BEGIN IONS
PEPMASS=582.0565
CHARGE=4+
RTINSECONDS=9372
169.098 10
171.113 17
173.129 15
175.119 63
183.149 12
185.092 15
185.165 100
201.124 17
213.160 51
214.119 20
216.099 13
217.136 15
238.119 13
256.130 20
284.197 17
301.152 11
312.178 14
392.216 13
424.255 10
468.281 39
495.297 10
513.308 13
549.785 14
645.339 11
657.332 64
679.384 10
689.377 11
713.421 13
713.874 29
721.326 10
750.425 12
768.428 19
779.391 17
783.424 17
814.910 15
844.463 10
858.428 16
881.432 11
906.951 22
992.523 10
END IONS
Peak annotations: 171.113 (internal-VA), 173.129 (internal-LS-CO), 175.119 (y1), 185.092 (internal-SP), 185.165 (a2), 201.124 (internal-LS), 213.160 (b2), 214.119 (internal-AAA), 216.099 (internal-SQ), 238.119 (internal-ASP-H2O), 256.130 (internal-ASP), 284.197 (b3), 301.152 (internal-AAAS), 312.178 (y2), 392.216 (y6 2+), 468.281 (y3), 495.297 (b6-H2O), 513.308 (b6), 549.785 (y9 2+), 657.332 (y11 2+), 679.384 (b8-H2O), 713.874 (y12 2+), 768.428 (b9), 779.391 (y13 2+), 783.424 (y6), 814.910 (y14 2+), 858.428 (y15 2+), 881.432 (y7-NH3), 906.951 (y16 2+)
Match: LVAAASPSAMLSQSLDLSDRHR (confidence 99%)
Elemental formula: C97H165N31O33S
Theoretical neutral mass: 2324.1907 Da
Precursor error: +2.7 ppm
Matched intensity: 85%
From protein: Unconventional myosin-IXb (MYO9B, Q13459)
Protein's organism: Homo sapiens
Order not shown by the fragments: L1-V2, A4-S6, S12-Q13, S14-D16, L17-D19

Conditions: This sample is of Homo sapiens origin. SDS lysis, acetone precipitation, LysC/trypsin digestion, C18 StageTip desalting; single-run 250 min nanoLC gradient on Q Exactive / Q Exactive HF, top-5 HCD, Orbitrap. Sample conditions: material: cell line; strain: JHOS4. For digestion, trypsin was used. The peptide ions were fragmented by HCD.